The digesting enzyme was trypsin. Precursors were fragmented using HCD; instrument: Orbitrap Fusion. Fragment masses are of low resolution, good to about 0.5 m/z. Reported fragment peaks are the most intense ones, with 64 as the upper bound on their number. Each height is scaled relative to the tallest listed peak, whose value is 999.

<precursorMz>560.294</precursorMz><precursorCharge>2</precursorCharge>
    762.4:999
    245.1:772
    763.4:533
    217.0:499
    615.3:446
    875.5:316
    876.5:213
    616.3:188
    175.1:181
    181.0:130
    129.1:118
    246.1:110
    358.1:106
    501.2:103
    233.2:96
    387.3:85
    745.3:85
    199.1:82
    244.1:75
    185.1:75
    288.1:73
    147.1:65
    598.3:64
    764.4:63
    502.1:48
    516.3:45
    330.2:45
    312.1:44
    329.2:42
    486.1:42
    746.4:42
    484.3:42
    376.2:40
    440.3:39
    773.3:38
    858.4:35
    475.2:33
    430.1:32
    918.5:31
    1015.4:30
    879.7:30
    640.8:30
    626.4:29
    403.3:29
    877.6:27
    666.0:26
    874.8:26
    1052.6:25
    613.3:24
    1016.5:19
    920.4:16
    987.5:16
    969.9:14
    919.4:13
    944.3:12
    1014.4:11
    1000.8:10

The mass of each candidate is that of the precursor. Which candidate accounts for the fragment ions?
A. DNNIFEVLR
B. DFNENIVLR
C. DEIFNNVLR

Option C: DEIFNNVLR.

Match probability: 99%
Marked peaks:
- y1, 175.1
- y2, 288.1
- y3, 387.3
- y4, 501.2
- y5, 615.3
- y6, 762.4
- y7, 875.5
- b2, 245.1
- b3, 358.1
- y4-17, 484.3
- y5-17, 598.3
- y6-17, 745.3
- y7-17, 858.4
- y8-17, 987.5
- a2, 217.0
- a3, 330.2
- y5 13C, 616.3
- y6-17 13C, 746.4
- y6 13C, 763.4
- y7 13C, 876.5